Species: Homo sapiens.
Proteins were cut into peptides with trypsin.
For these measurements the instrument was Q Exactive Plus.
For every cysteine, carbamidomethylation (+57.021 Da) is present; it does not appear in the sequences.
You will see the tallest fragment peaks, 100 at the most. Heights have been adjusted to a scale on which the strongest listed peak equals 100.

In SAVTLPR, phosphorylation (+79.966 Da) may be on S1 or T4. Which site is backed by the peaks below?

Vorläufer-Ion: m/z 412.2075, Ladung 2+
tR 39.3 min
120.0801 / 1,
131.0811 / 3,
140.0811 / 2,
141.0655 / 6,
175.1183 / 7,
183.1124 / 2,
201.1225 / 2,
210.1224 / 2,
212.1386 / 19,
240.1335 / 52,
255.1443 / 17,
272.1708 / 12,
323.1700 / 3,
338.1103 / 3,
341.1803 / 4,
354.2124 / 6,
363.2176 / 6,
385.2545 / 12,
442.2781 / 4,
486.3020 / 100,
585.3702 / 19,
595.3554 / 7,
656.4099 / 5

site: S1 | peptide: S[Phospho]AVTLPR. ion(s): y4 at 486.3020, y5 at 585.3702 and y6 at 656.4099 | fits: S1 | does not fit: T4.

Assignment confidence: 99%
Peak assignments:
  175.1183 y1 +R
  272.1708 y2 +P
  385.2545 y3 +L
  486.3020 y4 +T
  585.3702 y5 +V
  656.4099 y6 +A
  338.1103 b3 +S[Phospho]AV
  255.1443 y2-NH3
  141.0655 b2-H3PO4
  240.1335 b3-H3PO4
  341.1803 b4-H3PO4
  363.2176 precursor-H3PO4 2+
  183.1124 int(VT-H2O)
  201.1225 int(VT)